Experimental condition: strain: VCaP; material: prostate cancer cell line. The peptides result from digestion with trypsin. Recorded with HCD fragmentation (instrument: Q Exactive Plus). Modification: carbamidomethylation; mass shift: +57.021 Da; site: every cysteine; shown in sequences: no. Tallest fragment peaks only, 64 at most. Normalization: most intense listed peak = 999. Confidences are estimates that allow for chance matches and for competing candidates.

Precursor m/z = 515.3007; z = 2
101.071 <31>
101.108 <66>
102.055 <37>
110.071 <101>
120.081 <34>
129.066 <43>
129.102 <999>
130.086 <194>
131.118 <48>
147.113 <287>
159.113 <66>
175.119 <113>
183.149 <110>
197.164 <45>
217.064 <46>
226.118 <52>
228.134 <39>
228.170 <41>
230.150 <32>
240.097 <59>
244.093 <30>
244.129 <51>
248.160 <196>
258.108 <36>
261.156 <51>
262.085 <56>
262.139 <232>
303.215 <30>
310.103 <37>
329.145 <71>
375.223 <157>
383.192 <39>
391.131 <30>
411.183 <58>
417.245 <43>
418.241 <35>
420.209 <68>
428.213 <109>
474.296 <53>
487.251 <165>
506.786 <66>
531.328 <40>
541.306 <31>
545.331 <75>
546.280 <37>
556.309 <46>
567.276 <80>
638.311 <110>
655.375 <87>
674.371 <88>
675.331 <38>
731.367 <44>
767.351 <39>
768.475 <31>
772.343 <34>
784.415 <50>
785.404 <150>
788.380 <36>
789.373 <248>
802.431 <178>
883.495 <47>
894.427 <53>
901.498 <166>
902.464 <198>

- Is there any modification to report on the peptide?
  Nope.

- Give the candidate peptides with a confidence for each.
  KVQEAVLDK [very strong]

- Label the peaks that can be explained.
  101.071 imm. Q | 101.108 a1 | 102.055 imm. E | 129.102 y1-H2O | 130.086 y1-NH3 | 147.113 y1 | 228.170 b2 | 244.129 y2-H2O | 262.139 y2 | 329.145 internal QEA | 375.223 y3 | 428.213 internal VQEA | 474.296 y4 | 506.786 p-NH3^2+ | 545.331 y5 | 556.309 b5 | 655.375 b6 | 674.371 y6 | 784.415 y7-H2O | 785.404 y7-NH3 | 802.431 y7 | 883.495 b8 | 901.498 y8

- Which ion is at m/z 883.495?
  m/z 883.495 is assigned as b8, that is, the first 8 residues (KVQEAVLD), charge 1+.